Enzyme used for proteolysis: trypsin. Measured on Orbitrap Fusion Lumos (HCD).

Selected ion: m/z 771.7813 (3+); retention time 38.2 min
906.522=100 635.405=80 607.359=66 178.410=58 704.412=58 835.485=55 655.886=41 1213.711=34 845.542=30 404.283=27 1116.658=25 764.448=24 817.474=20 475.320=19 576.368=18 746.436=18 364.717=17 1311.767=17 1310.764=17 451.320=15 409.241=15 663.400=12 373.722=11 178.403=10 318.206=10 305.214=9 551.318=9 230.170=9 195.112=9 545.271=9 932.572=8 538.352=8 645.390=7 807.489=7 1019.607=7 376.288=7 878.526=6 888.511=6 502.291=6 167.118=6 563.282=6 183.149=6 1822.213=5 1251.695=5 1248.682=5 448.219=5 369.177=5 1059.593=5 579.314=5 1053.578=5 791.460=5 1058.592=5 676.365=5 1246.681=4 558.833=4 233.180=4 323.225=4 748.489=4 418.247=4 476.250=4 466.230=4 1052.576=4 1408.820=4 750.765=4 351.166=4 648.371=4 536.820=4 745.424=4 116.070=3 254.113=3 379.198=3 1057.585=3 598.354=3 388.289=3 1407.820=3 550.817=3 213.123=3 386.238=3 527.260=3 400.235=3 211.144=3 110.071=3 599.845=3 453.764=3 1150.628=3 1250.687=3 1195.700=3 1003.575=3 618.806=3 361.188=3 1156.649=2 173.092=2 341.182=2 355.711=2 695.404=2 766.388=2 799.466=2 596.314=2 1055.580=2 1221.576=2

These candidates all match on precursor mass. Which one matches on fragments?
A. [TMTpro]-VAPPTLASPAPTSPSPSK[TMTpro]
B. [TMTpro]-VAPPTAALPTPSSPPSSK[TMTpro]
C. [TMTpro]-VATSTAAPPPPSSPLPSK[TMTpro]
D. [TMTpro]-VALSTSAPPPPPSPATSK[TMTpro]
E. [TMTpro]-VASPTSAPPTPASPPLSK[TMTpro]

[TMTpro]-VATSTAAPPPPSSPLPSK[TMTpro], option C.

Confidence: confident
Interpreted peaks: internal PP-CO (167.118), internal AT (173.092), internal PL-CO (183.149), internal PP (195.112), internal PL (211.144), tag ion (305.214), y3^2+ (318.206), internal TAAP (341.182), internal PPSS (369.177), a1 (376.288), internal PPPS (379.198), b1 (404.283), y1 (451.320), internal PPPSS (466.230), b2 (475.320), internal PPPPS (476.250), y2 (538.352), y8^2+ (558.833), internal PPPPSS (563.282), b3 (576.368), internal PPSSPL (579.314), y9-H2O^2+ (598.354), y9^2+ (607.359), y3 (635.405), b4-H2O (645.390), y10^2+ (655.886), b4 (663.400), y11-H2O^2+ (695.404), y11^2+ (704.412), b5-H2O (746.436), y4 (748.489), b5 (764.448), a6 (807.489), b6-H2O (817.474), b6 (835.485), y5 (845.542), a7 (878.526), b7-H2O (888.511), b7 (906.522), y6 (932.572), b8 (1003.575), y7 (1019.607), y8 (1116.658), y9-H2O (1195.700), y9 (1213.711), y10 (1310.764), y10 iso1 (1311.767), y11 (1407.820), y11 iso1 (1408.820)